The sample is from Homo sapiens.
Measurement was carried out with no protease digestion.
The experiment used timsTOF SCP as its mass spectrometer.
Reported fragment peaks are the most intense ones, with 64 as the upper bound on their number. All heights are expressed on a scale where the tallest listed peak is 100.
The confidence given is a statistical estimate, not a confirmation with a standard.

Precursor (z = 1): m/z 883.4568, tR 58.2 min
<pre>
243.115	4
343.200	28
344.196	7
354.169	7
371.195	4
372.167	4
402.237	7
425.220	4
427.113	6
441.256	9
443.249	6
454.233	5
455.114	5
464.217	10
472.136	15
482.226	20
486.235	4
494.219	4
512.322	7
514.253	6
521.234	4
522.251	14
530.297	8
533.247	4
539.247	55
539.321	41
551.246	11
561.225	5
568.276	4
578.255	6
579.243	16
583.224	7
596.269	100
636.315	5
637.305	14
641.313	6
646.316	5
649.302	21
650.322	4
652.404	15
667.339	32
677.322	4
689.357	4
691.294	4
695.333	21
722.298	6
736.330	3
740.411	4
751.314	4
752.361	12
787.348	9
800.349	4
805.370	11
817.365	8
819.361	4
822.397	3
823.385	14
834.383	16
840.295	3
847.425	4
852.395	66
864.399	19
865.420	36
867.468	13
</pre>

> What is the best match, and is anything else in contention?
[-17.0265]-QLEQGGVGI - very high

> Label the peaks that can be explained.
- b_3, 354.17
- int(LEQ), 371.20
- y_5, 402.24
- a_4, 454.23
- b_4-H2O, 464.22
- b_4, 482.23
- b_5-H2O, 521.23
- y_6, 530.30
- b_5, 539.25
- a_6, 568.28
- b_6-H2O, 578.26
- b_6-NH3, 579.24
- b_6, 596.27
- a_7, 667.34
- b_7-H2O, 677.32
- b_7, 695.33
- b_8, 752.36

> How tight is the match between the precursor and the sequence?
Calculated m/z: 883.4520; error: +5.5 ppm.

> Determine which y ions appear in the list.
y5 and y6.

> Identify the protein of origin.
Coiled-coil and C2 domain-containing protein 1A (CC2D1A, Q6P1N0), residues 893 to 901.

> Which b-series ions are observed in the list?
b3, b4, b5, b6, b7 and b8.